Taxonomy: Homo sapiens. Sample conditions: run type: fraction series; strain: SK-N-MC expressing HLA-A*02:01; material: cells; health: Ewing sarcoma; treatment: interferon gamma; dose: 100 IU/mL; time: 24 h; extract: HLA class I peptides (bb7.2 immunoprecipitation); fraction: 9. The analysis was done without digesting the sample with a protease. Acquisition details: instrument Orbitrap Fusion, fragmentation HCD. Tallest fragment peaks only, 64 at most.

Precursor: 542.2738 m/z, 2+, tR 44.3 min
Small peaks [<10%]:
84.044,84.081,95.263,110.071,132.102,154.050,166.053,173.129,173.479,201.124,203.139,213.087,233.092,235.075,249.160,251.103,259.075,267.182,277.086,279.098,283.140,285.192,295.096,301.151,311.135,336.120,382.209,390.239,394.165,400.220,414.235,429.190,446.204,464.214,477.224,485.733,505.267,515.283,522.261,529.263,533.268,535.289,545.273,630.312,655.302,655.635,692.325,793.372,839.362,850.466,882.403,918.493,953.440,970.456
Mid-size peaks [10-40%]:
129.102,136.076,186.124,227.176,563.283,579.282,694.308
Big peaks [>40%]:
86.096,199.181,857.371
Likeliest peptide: LIYDGKVEM(ox) (99%)
Mods: oxidation on M9
Formula: C48H78N10O16S
Precursor error: +1.2 ppm
Share of listed intensity explained: 80%
Assignments: 857.371 y7, 86.096 Imm-L/I, 199.181 a2, 227.176 b2, 136.076 Imm-Y, 694.308 y6, 186.124 internal GK, 579.282 y5, 84.081 Imm-K-NH3, 429.190 y7^2+, 166.053 y1, 464.214 internal YDGK, 793.372 y7-CH4SO, 400.220 internal DGKV, 279.098 internal YD, 970.456 y8, 301.151 internal DGK, 277.086 y2-H2O, 918.493 b8, 839.362 y7-H2O, 390.239 b3, 295.096 y2, 522.261 y4, 251.103 internal YD-CO, 485.733 y8^2+, 533.268 precursor-H2O^2+, 394.165 y3, 515.283 y5-CH4SO, 414.235 internal GKVE, 84.044 Imm-E-H2O, 505.267 b4, 285.192 internal GKV, 630.312 y6-CH4SO, 336.120 internal YDG